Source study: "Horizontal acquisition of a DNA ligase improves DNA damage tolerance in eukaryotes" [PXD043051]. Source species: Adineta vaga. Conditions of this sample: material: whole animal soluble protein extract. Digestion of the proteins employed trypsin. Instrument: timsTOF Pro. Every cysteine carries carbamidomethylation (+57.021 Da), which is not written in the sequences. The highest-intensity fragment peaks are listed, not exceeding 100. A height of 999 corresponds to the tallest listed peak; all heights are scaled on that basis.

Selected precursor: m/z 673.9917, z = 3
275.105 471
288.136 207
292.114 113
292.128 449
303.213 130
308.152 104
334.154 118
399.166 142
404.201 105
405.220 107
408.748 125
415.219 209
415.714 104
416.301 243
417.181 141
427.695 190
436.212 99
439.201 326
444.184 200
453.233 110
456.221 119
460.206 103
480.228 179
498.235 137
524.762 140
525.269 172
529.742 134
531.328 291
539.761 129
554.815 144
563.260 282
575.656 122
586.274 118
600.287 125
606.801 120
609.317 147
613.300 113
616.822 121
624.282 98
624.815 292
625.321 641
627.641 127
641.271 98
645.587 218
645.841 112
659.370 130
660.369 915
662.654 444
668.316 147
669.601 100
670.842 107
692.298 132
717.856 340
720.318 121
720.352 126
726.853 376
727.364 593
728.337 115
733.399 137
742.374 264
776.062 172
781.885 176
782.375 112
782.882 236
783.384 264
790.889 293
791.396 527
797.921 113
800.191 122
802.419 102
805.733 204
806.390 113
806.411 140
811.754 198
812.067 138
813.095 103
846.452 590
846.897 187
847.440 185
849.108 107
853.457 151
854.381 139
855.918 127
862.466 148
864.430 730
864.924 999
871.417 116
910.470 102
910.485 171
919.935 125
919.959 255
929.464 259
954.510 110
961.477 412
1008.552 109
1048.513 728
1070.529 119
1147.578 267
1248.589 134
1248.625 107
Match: YQFEGFTVSDWEDIKR, 99%
Cleavages seen: 12 of 15; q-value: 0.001; Termini: one end was not made by the enzyme; Residues the ladder does not order: Y1-Q2, G5-F6, K15-R16
Annotated peaks: 864.924 (y(14) 2+); 660.369 (y(5)); 1048.513 (y(8)); 846.452 (y(6)); 791.396 (y(13) 2+); 275.105 (b(2)-NH3); 292.128 (b(2)); 961.477 (y(7)); 726.853 (y(12) 2+); 717.856 (y(12)-H2O 2+); 439.201 (b(3)); 624.815 (y(10) 2+); 531.328 (y(4)); 1147.578 (y(9)); 783.384 (y(13)-NH3 2+ 13C); 416.301 (y(3)); 782.882 (y(13)-NH3 2+); 415.219 (y(6)-NH3 2+); 668.316 (p-NH3 3+); 524.762 (y(8) 2+); 303.213 (y(2)); 855.918 (y(14)-H2O 2+); 919.935 (y(15)-H2O 2+); 782.375 (y(13)-H2O 2+); 1248.625 (y(10))